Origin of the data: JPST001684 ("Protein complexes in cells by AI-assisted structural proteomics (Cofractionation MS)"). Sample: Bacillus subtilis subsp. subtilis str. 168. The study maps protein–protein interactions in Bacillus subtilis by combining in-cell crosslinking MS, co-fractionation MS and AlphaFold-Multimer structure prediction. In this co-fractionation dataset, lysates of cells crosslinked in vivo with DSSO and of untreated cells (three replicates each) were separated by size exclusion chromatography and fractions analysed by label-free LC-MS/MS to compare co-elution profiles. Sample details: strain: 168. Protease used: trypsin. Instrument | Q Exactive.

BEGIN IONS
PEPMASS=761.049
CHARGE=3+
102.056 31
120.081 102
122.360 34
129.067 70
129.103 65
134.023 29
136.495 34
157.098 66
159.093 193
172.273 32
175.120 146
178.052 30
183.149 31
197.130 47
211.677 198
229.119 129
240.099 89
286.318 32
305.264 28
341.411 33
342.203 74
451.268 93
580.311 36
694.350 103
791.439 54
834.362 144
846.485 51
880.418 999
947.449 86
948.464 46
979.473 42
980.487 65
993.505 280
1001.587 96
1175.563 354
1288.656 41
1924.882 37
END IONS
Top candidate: LGFGSDQEILDLIGENEYLR, 90%
Mods: none
Chemical formula: C101H157N25O35
Calculated monoisotopic mass: 2280.1274 Da
Bond coverage: 9 of 19
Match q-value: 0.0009
Species: Bacillus subtilis
Observed mass: 2280.125 Da
Stretches of unproven order: L1-E8, L10-D11, G14-E15, Y18-L19
Fragment assignments: 102.06 (Imm-E), 120.08 (Imm-F), 175.12 (y1+), 229.12 (internal-LD), 342.20 (internal-ILD), 451.27 (y3+), 580.31 (y4+), 694.35 (y5+), 834.36 (b8+), 880.42 (y7+), 947.45 (b9+), 993.51 (y8+), 1175.56 (b11+), 1288.66 (b12+)